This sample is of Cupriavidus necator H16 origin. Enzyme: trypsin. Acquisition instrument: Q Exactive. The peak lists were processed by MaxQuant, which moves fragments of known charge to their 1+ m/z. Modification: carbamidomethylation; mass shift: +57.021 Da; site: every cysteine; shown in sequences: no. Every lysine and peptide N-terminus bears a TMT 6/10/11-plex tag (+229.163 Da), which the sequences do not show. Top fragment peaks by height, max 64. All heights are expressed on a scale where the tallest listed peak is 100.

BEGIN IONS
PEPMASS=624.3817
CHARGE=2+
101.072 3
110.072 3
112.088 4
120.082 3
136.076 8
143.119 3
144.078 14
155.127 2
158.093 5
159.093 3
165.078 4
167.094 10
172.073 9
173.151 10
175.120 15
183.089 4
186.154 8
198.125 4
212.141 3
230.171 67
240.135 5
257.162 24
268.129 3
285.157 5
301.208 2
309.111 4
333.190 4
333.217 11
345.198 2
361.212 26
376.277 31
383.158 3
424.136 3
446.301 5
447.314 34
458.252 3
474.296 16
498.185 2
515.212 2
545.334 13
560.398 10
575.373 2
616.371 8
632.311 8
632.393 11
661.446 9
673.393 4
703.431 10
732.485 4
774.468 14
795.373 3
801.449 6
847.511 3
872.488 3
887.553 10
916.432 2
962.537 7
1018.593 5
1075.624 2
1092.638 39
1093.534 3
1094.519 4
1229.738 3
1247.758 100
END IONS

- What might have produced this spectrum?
  MIAAGQAK
Confidence in the match: firm, 99%

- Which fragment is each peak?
  1247.758: parent
230.171: cleaved tag
447.314: y2
376.277: y1
361.212: b1
474.296: b2
774.468: y6
545.334: b3
333.217: a1
632.393: y4
703.431: y5
887.553: y7
616.371: b4
801.449: b6
446.301: a2
673.393: b5
872.488: b7
101.072: Imm-Q
575.373: y3